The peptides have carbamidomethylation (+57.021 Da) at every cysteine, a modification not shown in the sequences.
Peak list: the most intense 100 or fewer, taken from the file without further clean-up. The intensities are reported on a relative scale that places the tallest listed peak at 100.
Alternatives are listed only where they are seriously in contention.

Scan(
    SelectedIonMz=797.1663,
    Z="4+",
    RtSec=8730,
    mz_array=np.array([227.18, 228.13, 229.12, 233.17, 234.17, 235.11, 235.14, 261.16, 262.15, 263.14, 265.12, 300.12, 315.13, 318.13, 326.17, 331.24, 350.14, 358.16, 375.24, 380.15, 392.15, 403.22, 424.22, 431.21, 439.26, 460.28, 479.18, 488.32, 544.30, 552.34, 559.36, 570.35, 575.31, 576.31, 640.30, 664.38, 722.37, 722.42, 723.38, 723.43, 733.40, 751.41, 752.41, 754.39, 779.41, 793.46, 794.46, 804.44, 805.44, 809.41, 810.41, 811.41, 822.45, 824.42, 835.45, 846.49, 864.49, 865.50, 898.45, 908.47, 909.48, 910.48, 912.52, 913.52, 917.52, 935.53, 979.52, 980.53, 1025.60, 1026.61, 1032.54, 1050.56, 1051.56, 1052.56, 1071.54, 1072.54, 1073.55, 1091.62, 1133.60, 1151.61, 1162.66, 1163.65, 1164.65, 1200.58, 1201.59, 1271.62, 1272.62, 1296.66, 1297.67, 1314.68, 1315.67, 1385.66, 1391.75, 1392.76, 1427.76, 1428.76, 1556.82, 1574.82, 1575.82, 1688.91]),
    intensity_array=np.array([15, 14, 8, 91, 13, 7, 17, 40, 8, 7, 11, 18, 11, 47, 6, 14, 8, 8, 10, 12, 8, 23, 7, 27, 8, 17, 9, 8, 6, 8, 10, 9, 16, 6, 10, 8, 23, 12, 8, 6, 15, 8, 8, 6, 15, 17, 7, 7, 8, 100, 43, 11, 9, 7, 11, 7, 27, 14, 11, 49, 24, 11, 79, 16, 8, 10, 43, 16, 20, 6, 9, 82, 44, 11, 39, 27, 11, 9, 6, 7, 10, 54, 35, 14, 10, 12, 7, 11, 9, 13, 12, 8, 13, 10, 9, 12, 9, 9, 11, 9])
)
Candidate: FIYTDIAPRPELASIINAEYVSFDELAK
Conf.: 0.99
Modifications: none; Molecular formula: C148H225N33O45; Calculated monoisotopic mass: 3184.6332 Da; Precursor mass error: +0.9 ppm; Cleavages seen: 15 of 27; Neutral mass: 3184.636 Da; Order not fixed by the main ion series: F1-I2, T4-D5, I6-A7, P8-S14, L26-K28
Peak assignments: y3+ at 331.24 | y4+ at 460.28 | y5+ at 575.31 | y6+ at 722.37 | y7+ at 809.41 | y8+ at 908.47 | y9+ at 1071.54 | y10+ at 1200.58 | y11+ at 1271.62 | y12+ at 1385.66 | b2+ at 261.16 | b3+ at 424.22 | b5+ at 640.30 | b7+ at 824.42 | b14+ at 1574.82 | b14-H2O+ at 1556.82 | b15-H2O++ at 835.45 | a2+ at 233.17 | internal NAE at 315.13 | internal SFD at 350.14 | internal DEL at 358.16 | internal YTD at 380.15 | internal FDE at 392.15 | internal SFDE at 479.18 | internal PRPELA at 664.38 | a2+ M+1 at 234.17 | y5+ M+1 at 576.31 | y6+ M+1 at 723.38 | y7+ M+1 at 810.41 | y7+ M+2 at 811.41 | y8+ M+1 at 909.48 | y8+ M+2 at 910.48 | y9+ M+1 at 1072.54 | y9+ M+2 at 1073.55 | y10+ M+1 at 1201.59 | y11+ M+1 at 1272.62 | b14+ M+1 at 1575.82

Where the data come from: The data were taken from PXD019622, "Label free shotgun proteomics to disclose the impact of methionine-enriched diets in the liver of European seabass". The specimen is from Dicentrarchus labrax. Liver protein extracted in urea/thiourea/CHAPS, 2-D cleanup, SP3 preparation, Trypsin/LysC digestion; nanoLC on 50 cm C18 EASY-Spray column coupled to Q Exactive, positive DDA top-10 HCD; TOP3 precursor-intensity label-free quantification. Recorded for this sample: material: liver; time: 85 days of feeding. enzyme=trypsin. Mass spectrometer used: Q Exactive.